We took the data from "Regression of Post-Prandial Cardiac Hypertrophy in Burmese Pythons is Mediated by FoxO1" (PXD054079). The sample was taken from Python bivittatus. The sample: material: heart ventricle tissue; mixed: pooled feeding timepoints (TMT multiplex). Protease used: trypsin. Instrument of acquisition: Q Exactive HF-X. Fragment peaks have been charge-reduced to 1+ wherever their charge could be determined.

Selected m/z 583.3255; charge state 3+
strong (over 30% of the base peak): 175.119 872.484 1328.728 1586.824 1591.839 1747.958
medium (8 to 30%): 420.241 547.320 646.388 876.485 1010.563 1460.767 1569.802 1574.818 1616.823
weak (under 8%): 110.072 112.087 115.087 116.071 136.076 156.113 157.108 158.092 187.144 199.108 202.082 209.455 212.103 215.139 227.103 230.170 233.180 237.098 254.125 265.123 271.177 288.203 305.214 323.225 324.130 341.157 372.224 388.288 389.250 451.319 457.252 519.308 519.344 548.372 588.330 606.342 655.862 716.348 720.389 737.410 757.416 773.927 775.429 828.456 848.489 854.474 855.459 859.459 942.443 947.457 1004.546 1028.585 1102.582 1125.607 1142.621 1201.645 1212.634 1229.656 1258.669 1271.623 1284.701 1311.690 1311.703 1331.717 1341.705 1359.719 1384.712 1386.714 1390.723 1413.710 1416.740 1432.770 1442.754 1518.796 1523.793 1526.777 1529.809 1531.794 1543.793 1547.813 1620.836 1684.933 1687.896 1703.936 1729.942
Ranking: {"(+304.21)-DVSNRPEVGTTLR": 0.99}
Mods: a TMTpro tag on the N-terminus
Monoisotopic mass: 1746.9549 Da
Cleavages seen: 12 of 12
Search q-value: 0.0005
Protein match: Synembryn (RIC8B, A0A9F2R0C4)
Protein positions: 370-382
Taxon: Python bivittatus
Observed mass: 1746.955 Da
Fragment matches: 112.087: imm R-NH3, 157.108: y1-H2O, 158.092: y1-NH3, 175.119: y1, 271.177: y2-NH3, 288.203: y2, 305.214: cleaved tag, 372.224: y3-NH3, 389.250: y3, 420.241: b1, 457.252: VSNR internal, 519.308: b2, 547.320: y5, 588.330: b3-H2O, 606.342: b3, 646.388: y6, 655.862: y12-H2O^2+, 720.389: b4, 757.416: y7-H2O, 775.429: y7, 848.489: a5, 854.474: y8-H2O, 855.459: y8-NH3, 859.459: b5-NH3, 872.484: y8, 876.485: b5, 1028.585: y9, 1102.582: b7, 1125.607: y10-NH3, 1142.621: y10, 1201.645: b8, 1212.634: y11-NH3, 1229.656: y11, 1258.669: b9, 1311.703: y12-NH3, 1328.728: y12, 1331.717: a10, 1341.705: b10-H2O, 1359.719: b10, 1432.770: a11, 1442.754: b11-H2O, 1460.767: b11, 1747.958: precursor